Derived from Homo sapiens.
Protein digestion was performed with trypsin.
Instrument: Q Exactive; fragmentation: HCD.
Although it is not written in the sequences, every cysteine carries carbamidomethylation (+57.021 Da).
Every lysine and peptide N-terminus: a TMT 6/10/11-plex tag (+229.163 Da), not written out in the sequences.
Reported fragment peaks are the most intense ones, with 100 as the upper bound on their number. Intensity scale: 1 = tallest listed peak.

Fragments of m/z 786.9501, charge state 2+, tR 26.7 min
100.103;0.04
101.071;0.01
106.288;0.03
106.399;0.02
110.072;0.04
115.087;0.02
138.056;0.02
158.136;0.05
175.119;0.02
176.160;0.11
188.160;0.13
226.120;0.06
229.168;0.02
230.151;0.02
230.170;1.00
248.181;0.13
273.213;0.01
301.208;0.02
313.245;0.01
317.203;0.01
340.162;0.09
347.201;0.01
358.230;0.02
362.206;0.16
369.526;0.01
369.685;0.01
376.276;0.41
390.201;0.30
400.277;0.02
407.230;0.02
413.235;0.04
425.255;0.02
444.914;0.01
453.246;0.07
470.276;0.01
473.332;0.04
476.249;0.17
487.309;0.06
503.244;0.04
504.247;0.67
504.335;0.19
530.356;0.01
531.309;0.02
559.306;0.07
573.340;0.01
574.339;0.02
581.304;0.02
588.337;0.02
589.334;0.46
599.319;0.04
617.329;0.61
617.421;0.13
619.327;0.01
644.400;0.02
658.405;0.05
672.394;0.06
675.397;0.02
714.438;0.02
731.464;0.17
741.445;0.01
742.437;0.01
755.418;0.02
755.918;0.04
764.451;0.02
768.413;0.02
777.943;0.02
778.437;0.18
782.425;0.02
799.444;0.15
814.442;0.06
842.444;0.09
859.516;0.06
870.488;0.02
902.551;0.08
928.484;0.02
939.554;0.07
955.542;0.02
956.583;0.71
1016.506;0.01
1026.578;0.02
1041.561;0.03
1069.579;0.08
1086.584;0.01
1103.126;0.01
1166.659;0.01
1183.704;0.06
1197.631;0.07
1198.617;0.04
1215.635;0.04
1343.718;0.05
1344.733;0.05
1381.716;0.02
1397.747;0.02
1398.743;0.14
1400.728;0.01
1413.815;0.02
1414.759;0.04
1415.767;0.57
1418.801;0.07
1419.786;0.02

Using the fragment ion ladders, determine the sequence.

Neutral precursor mass: 1571.886 Da, from m/z 786.9501 at charge 2+.

y ladder, starting at 19.018 for water plus a proton, read from the C-terminus:
y1 376.276: +357.258 = K(+229.16)
y2 504.335: +128.059 = Q
y3 617.421: +113.086 = L/I
y4 731.464: +114.043 = N
y5 859.516: +128.052 = Q
y6 956.583: +97.067 = P
y8 1183.704: +227.121 = possibly A + R, or L/I + N, or Q + V (order not shown)
MH+ minus the last y ion: 389.19 = C(+57.02) with the terminal +229.16

b ions: N-terminus first, starting mass one proton (1.007):
b1 390.201: +389.194 = C(+57.02) with the terminal +229.16
b2 504.247: +114.046 = N
b3 617.329: +113.082 = L/I
b5 842.444: +225.115 = possibly P + Q (order not shown)
b7 1069.579: +227.135 = possibly A + R, or L/I + N, or Q + V (order not shown)
b8 1197.631: +128.052 = Q
Remaining mass between the last b ion and MH+ - H2O: 357.25 = K(+229.16)

Answer: the peptide is CNLPQNLQK, with calculated mass 1571.886 Da. The mass differences alone cannot distinguish L from I.

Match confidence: high, 99%
Explained peaks:
376.276 → y1+
504.335 → y2+
617.421 → y3+
731.464 → y4+
859.516 → y5+
956.583 → y6+
1183.704 → y8+
390.201 → b1+
504.247 → b2+
617.329 → b3+
842.444 → b5+
1069.579 → b7+
1197.631 → b8+
487.309 → y2-NH3+
714.438 → y4-NH3+
939.554 → y6-NH3+
470.276 → y6-NH3++
599.319 → b3-H2O+
362.206 → a1+
476.249 → a2+
589.334 → a3+
814.442 → a5+
777.943 → prec-H2O++
778.437 → prec-NH3++
226.120 → int PQ
340.162 → int PQN
453.246 → int NLPQ
581.304 → int PQNLQ
101.071 → Q immonium
230.170 → whole tag